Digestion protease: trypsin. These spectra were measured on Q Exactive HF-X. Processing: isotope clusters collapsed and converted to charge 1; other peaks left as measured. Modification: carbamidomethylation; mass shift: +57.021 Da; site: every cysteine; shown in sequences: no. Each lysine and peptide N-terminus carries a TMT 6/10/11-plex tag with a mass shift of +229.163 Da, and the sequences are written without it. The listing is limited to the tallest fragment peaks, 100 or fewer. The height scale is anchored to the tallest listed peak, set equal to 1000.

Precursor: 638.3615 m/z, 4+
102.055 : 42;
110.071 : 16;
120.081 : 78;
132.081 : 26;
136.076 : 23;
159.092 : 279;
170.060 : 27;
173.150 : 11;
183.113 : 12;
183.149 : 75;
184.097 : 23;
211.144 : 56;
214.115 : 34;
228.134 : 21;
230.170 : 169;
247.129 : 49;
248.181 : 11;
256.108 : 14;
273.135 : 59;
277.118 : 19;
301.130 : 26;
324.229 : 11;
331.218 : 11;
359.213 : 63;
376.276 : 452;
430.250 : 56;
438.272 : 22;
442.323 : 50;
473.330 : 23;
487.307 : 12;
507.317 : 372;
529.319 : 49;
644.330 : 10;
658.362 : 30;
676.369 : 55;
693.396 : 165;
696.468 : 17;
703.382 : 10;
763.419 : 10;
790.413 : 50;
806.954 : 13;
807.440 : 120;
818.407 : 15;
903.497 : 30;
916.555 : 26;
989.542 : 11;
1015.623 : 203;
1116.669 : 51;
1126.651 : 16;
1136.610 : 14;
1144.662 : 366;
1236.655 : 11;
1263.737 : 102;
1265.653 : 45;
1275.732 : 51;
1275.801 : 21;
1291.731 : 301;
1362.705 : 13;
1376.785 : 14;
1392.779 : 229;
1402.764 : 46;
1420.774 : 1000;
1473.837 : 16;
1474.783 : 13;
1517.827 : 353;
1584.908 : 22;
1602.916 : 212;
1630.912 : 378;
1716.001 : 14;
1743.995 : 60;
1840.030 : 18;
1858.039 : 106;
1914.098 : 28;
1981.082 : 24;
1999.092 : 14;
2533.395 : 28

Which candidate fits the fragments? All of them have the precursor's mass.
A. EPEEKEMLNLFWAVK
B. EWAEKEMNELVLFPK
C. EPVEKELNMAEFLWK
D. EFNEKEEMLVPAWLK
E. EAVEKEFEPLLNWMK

EAVEKEFEPLLNWMK, listed as E. Counting the matched b and y ions gives 2 for A, 4 for B, 2 for C, 2 for D and 16 for E.

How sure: 99%
Ion assignments: [(102.055, "imm E"), (120.081, "imm F"), (159.092, "imm W"), (183.149, "int. PL-CO"), (211.144, "int. PL"), (228.134, "int. LN"), (230.170, "whole tag"), (273.135, "int. NW-CO"), (277.118, "int. EF"), (301.130, "int. NW"), (324.229, "int. PLL"), (331.218, "a1"), (359.213, "b1"), (376.276, "y1"), (430.250, "b2"), (438.272, "int. PLLN"), (487.307, "int. EK"), (507.317, "y2"), (529.319, "b3"), (658.362, "b4"), (676.369, "y3-NH3"), (693.396, "y3"), (763.419, "int. EKEF"), (790.413, "y4-NH3"), (806.954, "b10-H2O^2"), (807.440, "y4"), (903.497, "y5-NH3"), (1015.623, "b5"), (1116.669, "a6"), (1126.651, "b6-H2O"), (1144.662, "b6"), (1263.737, "a7"), (1291.731, "b7"), (1392.779, "a8"), (1402.764, "b8-H2O"), (1420.774, "b8"), (1517.827, "b9"), (1602.916, "a10"), (1630.912, "b10"), (1716.001, "a11"), (1743.995, "b11"), (1840.030, "b12-H2O"), (1858.039, "b12")]